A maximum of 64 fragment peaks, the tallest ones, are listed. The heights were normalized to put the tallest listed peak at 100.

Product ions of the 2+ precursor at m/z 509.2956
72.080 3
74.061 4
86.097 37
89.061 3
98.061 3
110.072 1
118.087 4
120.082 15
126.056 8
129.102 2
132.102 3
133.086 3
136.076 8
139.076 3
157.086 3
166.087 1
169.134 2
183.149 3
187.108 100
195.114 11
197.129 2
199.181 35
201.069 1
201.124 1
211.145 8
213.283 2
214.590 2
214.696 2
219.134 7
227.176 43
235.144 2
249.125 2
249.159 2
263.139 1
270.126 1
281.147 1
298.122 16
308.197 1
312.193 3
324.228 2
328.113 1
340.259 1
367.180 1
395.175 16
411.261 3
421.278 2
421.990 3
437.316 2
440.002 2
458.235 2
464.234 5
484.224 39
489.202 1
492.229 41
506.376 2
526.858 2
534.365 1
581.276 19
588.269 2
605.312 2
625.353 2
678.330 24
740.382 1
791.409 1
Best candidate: LLLPPPPCPA [99%]
PTMs: none
Elemental formula: C49H80N10O11S
Theoretical neutral mass: 1016.5729 Da
Mass error: +3.7 ppm
Explained intensity: 77%
Bond coverage: 5 of 9
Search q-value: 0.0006
Peak assignments: 86.097 is imm(L/I) | 183.149 is internal LP-CO | 187.108 is y2 | 195.114 is internal PP | 199.181 is a2 | 201.069 is internal PC | 211.145 is internal LP | 227.176 is b2 | 298.122 is internal PPC | 308.197 is internal LPP | 324.228 is internal LLP | 340.259 is b3 | 395.175 is internal PPPC | 421.278 is internal LLPP | 437.316 is b4 | 484.224 is y5 | 492.229 is internal PPPPC | 534.365 is b5 | 581.276 is y6 | 678.330 is y7 | 791.409 is y8

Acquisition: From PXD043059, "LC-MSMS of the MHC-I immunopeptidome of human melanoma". Species: Homo sapiens. The sample: extract: MHC class I immunoprecipitated peptides. The peptides went into the measurement without being digested by a protease. For these measurements the instrument was orbitrap.